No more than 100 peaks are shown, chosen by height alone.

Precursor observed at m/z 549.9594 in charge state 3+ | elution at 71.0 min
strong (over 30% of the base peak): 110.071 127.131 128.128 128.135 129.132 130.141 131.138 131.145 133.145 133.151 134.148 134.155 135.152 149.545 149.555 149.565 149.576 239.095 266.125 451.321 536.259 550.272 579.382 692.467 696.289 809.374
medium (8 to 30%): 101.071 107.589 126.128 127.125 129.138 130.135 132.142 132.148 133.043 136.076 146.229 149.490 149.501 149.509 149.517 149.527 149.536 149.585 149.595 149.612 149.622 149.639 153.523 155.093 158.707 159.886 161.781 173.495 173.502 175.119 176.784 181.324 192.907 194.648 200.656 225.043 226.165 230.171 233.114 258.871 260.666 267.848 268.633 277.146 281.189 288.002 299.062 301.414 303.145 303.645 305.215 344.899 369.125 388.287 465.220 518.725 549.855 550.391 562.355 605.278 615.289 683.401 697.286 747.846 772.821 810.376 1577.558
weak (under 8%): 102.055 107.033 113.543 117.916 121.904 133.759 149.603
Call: HQAQAC[Carbamidomethyl]LM[Oxidation]LQK[TMTpro] (near certain, 99%)
Modified residues: carbamidomethylation on C6, oxidation on M8 and a TMTpro tag on K11 | Molecular formula: C63[13C]7H119N19[15N]2O20S2 | Monoisotopic mass: 1646.8557 Da | Precursor mass error: +0.4 ppm | Organism: Mus musculus
Ions assigned: 451.321 -> y1, 133.151 -> tag reporter, 579.382 -> y2, 131.138 -> tag reporter, 696.289 -> b6, 135.152 -> tag reporter, 110.071 -> immonium H, 133.145 -> tag reporter, 128.128 -> tag reporter, 130.141 -> tag reporter, 809.374 -> b7, 128.135 -> tag reporter, 134.155 -> tag reporter, 129.132 -> tag reporter, 127.131 -> tag reporter, 266.125 -> b2, 134.148 -> tag reporter, 692.467 -> y3, 536.259 -> b5, 131.145 -> tag reporter, 130.135 -> tag reporter, 132.142 -> tag reporter, 562.355 -> y2-NH3, 132.148 -> tag reporter, 305.215 -> tag ion, 697.286 -> b6 iso1, 126.128 -> tag reporter, 810.376 -> b7 iso1, 268.633 -> b5^2, 127.125 -> tag reporter, 133.043 -> immonium C(cam), 129.138 -> tag reporter, 226.165 -> y1^2, 465.220 -> b4, 101.071 -> immonium Q, 233.114 -> b4^2

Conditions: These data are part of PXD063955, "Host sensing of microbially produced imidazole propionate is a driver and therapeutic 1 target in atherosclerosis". Sample organism: Mus musculus. The digestion used trypsin. Setup: Orbitrap Fusion, HCD.